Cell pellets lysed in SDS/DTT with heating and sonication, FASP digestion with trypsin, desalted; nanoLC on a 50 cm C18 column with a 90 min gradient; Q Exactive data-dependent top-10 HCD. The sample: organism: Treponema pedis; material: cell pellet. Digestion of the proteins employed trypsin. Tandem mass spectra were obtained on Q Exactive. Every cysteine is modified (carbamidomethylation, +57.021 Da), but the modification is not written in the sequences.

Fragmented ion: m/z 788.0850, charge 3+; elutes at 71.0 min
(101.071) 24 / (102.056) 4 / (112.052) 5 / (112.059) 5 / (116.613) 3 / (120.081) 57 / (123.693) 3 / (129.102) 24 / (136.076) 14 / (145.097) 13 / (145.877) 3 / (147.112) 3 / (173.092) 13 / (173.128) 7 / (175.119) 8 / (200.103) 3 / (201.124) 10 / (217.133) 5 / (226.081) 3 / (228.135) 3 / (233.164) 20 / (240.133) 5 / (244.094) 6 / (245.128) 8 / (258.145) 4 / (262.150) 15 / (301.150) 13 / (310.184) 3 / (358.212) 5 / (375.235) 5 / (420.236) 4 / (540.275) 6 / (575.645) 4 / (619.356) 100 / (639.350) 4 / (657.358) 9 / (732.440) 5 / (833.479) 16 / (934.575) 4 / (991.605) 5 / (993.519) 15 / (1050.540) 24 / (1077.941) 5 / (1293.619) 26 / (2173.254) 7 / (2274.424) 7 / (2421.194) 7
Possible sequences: {"TAQVSAVISLVNEGCTIPFISR": "very high, 99%"}
PTMs: only the fixed ones | Molecular formula: C103H172N28O33S | Calculated mass: 2361.2362 Da | Precursor mass error: -1.3 ppm | Cleavages seen: 12 of 21 | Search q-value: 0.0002 | Observed mass: 2361.233 Da | Residues the ladder does not order: T1-A2, V4-V7, I8-V11, N12-E13, P18-F19
Marked peaks:
101.071	Q immonium
102.056	E immonium
120.081	F immonium
145.097	a2
173.092	b2
173.128	IS-CO internal
175.119	y1
200.103	AQ internal
201.124	IS internal
226.081	NE-H2O internal
228.135	QV internal
240.133	VSA-H2O internal
244.094	NE internal
245.128	y2-NH3
258.145	VSA internal
262.150	y2
301.150	b3
310.184	y5^2
358.212	y3-NH3
375.235	y3
540.275	b6-H2O
619.356	y5
639.350	b7-H2O
657.358	b7
732.440	y6
833.479	y7
993.519	y8
1050.540	y9
1293.619	y11